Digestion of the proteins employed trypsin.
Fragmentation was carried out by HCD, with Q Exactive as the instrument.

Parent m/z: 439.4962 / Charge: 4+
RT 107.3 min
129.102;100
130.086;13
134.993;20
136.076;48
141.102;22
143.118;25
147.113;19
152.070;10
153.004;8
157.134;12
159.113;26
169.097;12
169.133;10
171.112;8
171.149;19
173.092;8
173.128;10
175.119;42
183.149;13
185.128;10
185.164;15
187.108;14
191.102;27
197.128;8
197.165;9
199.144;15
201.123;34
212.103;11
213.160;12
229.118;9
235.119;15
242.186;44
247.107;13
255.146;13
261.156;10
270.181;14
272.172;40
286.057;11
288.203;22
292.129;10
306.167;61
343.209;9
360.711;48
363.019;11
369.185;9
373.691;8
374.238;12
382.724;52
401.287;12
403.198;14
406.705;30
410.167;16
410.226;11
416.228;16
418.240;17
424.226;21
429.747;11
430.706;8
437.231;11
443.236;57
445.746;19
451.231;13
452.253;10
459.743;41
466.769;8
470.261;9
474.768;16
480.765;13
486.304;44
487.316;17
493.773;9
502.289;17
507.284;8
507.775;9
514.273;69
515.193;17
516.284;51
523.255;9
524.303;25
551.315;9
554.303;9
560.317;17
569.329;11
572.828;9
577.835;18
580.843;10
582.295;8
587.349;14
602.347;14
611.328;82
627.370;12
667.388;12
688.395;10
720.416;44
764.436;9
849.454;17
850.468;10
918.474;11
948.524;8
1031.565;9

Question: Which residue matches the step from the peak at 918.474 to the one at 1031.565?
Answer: The residue matching the gap of 113.091 is leucine or isoleucine (L/I), residue mass 113.084.

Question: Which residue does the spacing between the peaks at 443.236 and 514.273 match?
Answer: Measured gap 71.037 versus residue mass 71.037: a match to alanine (A).

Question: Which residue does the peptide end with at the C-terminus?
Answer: Arginine (R)

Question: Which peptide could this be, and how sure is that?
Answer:
- HKQEPNLALLPAGNPR: 0.99

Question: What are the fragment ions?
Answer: 611.328 [y6] | 514.273 [y5] | 306.167 [y6(2+)] | 443.236 [y4] | 516.284 [b9(2+)] | 175.119 [y1] | 459.743 [b8(2+)] | 272.172 [y2] | 424.226 [b7(2+)] | 451.231 [b8-NH3(2+)] | 255.146 [y2-NH3] | 918.474 [b8] | 369.185 [y3-NH3] | 1031.565 [b9] | 507.775 [b9-NH3(2+)] | 572.828 [b10(2+)] | 507.284 [b9-H2O(2+)]

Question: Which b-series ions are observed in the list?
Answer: b7, b8, b9 and b10.